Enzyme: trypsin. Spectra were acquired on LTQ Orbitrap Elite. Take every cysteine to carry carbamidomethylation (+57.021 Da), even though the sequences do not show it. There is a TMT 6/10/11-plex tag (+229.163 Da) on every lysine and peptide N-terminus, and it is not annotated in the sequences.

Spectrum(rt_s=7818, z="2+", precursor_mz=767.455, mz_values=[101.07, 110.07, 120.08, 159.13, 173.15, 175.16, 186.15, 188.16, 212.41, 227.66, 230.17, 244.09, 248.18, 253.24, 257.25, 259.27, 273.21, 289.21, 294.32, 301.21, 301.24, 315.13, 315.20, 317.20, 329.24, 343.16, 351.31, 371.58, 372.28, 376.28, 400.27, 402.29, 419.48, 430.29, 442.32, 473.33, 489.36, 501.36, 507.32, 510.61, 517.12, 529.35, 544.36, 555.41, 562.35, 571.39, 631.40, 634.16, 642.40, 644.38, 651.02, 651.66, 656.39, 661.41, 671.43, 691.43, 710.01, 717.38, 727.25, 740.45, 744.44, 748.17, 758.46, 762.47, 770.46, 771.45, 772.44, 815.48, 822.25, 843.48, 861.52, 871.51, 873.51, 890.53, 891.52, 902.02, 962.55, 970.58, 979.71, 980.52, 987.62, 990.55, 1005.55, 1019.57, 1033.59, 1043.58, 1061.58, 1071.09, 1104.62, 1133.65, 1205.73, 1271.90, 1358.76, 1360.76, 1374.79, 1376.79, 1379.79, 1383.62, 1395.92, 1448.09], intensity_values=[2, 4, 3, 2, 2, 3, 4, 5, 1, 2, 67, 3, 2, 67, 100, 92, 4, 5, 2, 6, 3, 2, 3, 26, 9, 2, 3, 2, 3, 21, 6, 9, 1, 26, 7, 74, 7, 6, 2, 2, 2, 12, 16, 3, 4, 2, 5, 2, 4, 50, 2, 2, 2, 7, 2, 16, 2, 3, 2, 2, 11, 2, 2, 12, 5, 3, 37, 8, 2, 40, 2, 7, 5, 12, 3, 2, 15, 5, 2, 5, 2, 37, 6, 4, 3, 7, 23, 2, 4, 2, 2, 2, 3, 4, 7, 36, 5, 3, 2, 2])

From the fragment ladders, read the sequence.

The precursor m/z of 767.455 at charge 2+ translates to a neutral mass of 1532.895 Da.

From a start of water plus a proton (19.018), the y ions read from the C-terminal end:
y1 376.28: +357.26 = K(+229.16)
y2 473.33: +97.05 = P
y3 544.36: +71.03 = A
y4 691.43: +147.07 = F
y5 762.47: +71.04 = A
y6 890.53: +128.06 = Q
y7 1005.55: +115.02 = D
y8 1104.62: +99.07 = V
End of the y ladder to MH+: 429.28 = a gap consistent with L/I + S, or T + V, after taking off the terminal +229.16

b series from the N-terminal end, starting value H+ (1.007):
b1 317.20: +316.19 = S with the terminal +229.16
b2 430.29: +113.09 = L/I
b3 529.35: +99.06 = V
b4 644.38: +115.03 = D
b5 772.44: +128.06 = Q
b6 843.48: +71.04 = A
b7 990.55: +147.07 = F
b8 1061.58: +71.03 = A
MH+ - H2O - last b ion: 454.31 = a gap consistent with K(+229.16) + P

The peptide in the match is SLVDQAFAPK, at 1532.897 Da by calculation. The mass differences alone cannot distinguish L from I.

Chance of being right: 0.99
Ions assigned:
376.28 y1
473.33 y2
544.36 y3
691.43 y4
762.47 y5
890.53 y6
1005.55 y7
1104.62 y8
317.20 b1
430.29 b2
529.35 b3
644.38 b4
772.44 b5
843.48 b6
990.55 b7
1061.58 b8
873.51 y6-NH3
289.21 a1
402.29 a2
501.36 a3
744.44 a5
815.48 a6
962.55 a7
1033.59 a8
244.09 int(DQ)
315.13 int(DQA)
343.16 int(VDQ)
101.07 imm. Q
120.08 imm. F
230.17 intact tag